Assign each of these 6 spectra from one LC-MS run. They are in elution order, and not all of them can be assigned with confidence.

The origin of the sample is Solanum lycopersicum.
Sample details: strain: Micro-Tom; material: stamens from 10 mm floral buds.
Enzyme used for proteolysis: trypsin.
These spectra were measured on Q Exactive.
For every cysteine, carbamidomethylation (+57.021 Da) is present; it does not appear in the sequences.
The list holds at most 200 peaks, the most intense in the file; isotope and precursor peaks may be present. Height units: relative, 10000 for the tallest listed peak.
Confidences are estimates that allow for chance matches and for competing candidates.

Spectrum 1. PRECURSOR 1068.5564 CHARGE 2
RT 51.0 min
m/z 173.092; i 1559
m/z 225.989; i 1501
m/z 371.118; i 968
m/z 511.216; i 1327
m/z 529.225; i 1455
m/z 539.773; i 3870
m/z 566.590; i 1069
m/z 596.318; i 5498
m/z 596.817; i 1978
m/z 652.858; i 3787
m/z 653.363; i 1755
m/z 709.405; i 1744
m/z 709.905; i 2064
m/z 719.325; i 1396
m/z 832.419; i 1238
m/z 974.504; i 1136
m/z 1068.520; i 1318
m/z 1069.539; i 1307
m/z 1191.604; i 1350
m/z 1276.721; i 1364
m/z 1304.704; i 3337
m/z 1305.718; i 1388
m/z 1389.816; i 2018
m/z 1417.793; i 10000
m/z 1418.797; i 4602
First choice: RITNAQHEQIILPSSSSTPG, probability 60%
Measured neutral mass: 2135.098 Da
Annotation: 173.092 = y2, 596.318 = b10++, 596.817 = b10++ M+1, 652.858 = b11++, 653.363 = b11++ M+1, 709.405 = b12++, 709.905 = b12++ M+1, 719.325 = y8, 832.419 = y9, 1191.604 = b10, 1276.721 = a11, 1304.704 = b11, 1305.718 = b11 M+1, 1417.793 = b12, 1418.797 = b12 M+1

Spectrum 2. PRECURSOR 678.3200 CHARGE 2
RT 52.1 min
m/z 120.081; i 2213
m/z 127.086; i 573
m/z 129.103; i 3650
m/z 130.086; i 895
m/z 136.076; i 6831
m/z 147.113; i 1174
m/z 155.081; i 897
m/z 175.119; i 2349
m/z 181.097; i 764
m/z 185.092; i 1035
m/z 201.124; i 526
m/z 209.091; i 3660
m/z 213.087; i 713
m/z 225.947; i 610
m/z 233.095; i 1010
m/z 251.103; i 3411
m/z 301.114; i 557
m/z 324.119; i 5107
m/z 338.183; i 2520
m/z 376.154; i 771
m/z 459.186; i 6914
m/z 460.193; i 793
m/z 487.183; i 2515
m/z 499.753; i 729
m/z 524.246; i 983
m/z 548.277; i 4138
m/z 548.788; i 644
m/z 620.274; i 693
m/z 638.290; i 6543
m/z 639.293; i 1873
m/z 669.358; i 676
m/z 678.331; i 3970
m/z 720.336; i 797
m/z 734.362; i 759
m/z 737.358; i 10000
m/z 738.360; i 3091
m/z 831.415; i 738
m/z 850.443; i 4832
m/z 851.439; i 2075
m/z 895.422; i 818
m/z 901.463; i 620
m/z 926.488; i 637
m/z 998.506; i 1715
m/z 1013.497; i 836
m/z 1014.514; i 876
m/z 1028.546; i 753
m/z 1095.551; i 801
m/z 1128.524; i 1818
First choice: EPDYLVNGEYR selected as M+1, probability 99%
Formula: C60H87N15O21 | Monoisotopic mass: 1353.6201 Da | From protein: dolichyl-diphosphooligosaccharide--protein glycotransferase (LOC101259924, A0A3Q7FQI8) | Residues: 639-649 | Taxon: Solanum lycopersicum | Measured neutral mass: 1354.625 Da (M+1 peak)
Annotation: 136.076 = Imm-Y, 175.119 = y1, 185.092 = int PD-CO, 209.091 = b2-H2O, 213.087 = int PD, 301.114 = int NGE, 324.119 = b3-H2O, 338.183 = y2, 487.183 = b4-H2O, 524.246 = y4, 620.274 = y5-H2O, 638.290 = y5, 639.293 = y5 M+1, 720.336 = y6-NH3, 737.358 = y6, 738.360 = y6 M+1, 850.443 = y7, 851.439 = y7 M+1, 1013.497 = y8, 1128.524 = y9

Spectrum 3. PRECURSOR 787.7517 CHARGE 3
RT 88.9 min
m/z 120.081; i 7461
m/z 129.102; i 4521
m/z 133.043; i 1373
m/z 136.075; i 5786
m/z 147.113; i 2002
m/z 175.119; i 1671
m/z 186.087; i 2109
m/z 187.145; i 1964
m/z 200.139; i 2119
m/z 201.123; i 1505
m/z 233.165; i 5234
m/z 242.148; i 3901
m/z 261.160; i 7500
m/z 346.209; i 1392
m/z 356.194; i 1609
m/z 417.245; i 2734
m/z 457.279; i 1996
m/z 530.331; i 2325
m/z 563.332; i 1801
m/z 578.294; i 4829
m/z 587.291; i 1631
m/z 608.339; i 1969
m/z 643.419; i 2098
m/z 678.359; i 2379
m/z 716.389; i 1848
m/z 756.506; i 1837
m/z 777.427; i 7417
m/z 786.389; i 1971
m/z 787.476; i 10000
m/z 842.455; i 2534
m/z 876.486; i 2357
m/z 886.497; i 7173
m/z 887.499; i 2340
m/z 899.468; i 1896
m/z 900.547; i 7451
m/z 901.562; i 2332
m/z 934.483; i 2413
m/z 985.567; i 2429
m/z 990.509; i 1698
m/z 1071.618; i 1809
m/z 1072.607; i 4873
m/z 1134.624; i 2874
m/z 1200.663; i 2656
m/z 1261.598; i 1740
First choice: SPINTICLGQAASM[Oxidation]GSLLLAAGAK selected as M+1, probability 90%
Formula: C100H174N28O33S2 | Monoisotopic mass: 2359.2240 Da | From protein: ATP-dependent Clp protease proteolytic subunit (LOC101262101, A0A3Q7FYJ3) | Residues: 110-133 | Taxon: Solanum lycopersicum | Measured neutral mass: 2360.233 Da (M+1 peak)
Annotation: 129.102 = y1-H2O, 133.043 = Imm-C(cam), 147.113 = y1, 200.139 = y2-H2O, 201.123 = y2-NH3, 346.209 = y4, 417.245 = y5, 530.331 = y6, 608.339 = b6-H2O, 643.419 = y7, 756.506 = y8, 899.468 = b8, 900.547 = y10, 1134.624 = y12

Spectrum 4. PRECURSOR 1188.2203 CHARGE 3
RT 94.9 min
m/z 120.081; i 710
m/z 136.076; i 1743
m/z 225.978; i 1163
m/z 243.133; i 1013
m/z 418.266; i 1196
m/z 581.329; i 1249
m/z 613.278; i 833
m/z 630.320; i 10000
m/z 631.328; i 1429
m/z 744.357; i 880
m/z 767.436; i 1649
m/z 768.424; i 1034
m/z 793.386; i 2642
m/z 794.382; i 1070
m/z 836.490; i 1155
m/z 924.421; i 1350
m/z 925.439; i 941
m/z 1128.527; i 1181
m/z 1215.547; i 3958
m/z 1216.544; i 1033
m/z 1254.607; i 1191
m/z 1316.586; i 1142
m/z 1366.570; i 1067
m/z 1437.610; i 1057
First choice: EILEYHPQMLQEYLSGADQTSGFMYPSGVDR selected as M+1, probability 90%
Formula: C157H233N39O52S2 | Monoisotopic mass: 3560.6228 Da | From protein: mitogen-activated protein kinase (MAPK16, F8UFC5) | Residues: 428-458 | Taxon: Solanum lycopersicum | Measured neutral mass: 3561.639 Da (M+1 peak)
Annotation: 120.081 = Imm-F, 136.076 = Imm-Y, 243.133 = b2, 630.320 = y6, 631.328 = y6 M+1, 793.386 = y7, 794.382 = y7 M+1, 924.421 = y8, 1128.527 = y10, 1215.547 = y11, 1216.544 = y11 M+1, 1254.607 = b10, 1316.586 = y12

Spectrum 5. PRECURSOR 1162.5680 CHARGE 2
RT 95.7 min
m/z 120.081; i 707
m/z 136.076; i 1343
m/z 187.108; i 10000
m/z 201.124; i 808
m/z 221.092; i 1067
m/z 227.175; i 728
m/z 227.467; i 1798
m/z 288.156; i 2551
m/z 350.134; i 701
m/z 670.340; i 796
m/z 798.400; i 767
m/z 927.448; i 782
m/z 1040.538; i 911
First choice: ILEQANEEIGNIDSYSIFTPA, probability 90%
Formula: C103H158N24O37 | Monoisotopic mass: 2323.1220 Da | Mass error: -0.2 ppm | From protein: Carboxypeptidase (A0A3Q7H2W6) | Residues: 264-284 | Taxon: Solanum lycopersicum | Measured neutral mass: 2323.121 Da
Annotation: 120.081 = Imm-F, 136.076 = Imm-Y, 187.108 = y2, 201.124 = int SI, 227.175 = b2, 288.156 = y3, 798.400 = b7, 927.448 = b8, 1040.538 = b9

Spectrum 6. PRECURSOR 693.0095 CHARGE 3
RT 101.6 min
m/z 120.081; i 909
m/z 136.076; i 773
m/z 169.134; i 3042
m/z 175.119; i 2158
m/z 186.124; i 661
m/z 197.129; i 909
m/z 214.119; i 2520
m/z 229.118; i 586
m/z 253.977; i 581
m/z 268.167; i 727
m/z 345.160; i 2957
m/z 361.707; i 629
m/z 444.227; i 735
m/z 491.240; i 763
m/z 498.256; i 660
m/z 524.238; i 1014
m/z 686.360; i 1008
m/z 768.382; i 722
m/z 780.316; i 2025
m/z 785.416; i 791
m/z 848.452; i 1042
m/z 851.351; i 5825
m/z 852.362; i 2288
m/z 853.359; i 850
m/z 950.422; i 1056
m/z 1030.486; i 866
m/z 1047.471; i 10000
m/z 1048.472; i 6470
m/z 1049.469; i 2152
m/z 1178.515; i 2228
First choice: VNMVVELIMPVACEQGMR selected as M+1, probability 99%
Formula: C87H150N24O26S4 | Monoisotopic mass: 2075.0036 Da | From protein: Tr-type G domain-containing protein (A0A3Q7GYB4) | Residues: 453-470 | Taxon: Solanum lycopersicum | Measured neutral mass: 2076.007 Da (M+1 peak)
Annotation: 169.134 = int PV-CO, 175.119 = y1, 186.124 = a2, 197.129 = int PV, 214.119 = b2, 229.118 = int VE, 268.167 = int PVA, 345.160 = b3, 444.227 = b4, 491.240 = y4, 524.238 = y9++, 780.316 = y6, 785.416 = b7, 851.351 = y7, 852.362 = y7 M+1, 853.359 = y7 M+2, 950.422 = y8, 1047.471 = y9, 1048.472 = y9 M+1, 1049.469 = y9 M+2, 1178.515 = y10